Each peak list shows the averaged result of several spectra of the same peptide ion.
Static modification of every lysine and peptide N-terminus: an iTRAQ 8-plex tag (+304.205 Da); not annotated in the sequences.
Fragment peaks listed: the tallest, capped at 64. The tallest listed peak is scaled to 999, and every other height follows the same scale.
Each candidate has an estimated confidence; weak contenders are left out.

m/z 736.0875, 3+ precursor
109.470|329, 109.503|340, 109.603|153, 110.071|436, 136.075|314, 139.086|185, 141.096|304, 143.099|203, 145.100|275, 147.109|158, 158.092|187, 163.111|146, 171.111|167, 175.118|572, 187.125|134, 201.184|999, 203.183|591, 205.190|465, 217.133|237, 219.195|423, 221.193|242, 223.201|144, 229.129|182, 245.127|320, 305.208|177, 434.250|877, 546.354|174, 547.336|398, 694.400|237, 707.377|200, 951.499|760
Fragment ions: 158.092: y1-NH3 | 175.118: y1 | 229.129: y2-NH3 | 305.208: cleaved tag | 434.250: b1 | 547.336: b2 | 694.400: b3 | 707.377: y6 | 951.499: y8
Proposed peptides:
#1 ELFEKPFFQSVAR, 99%
Molecular formula: C90[13C]14H160N24[15N]2O26 | Intensity explained: 35% | Cleavages seen: 6 of 12 | Taxon: Arabidopsis thaliana

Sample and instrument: Material from Arabidopsis thaliana was analysed. Ions fragmented via HCD.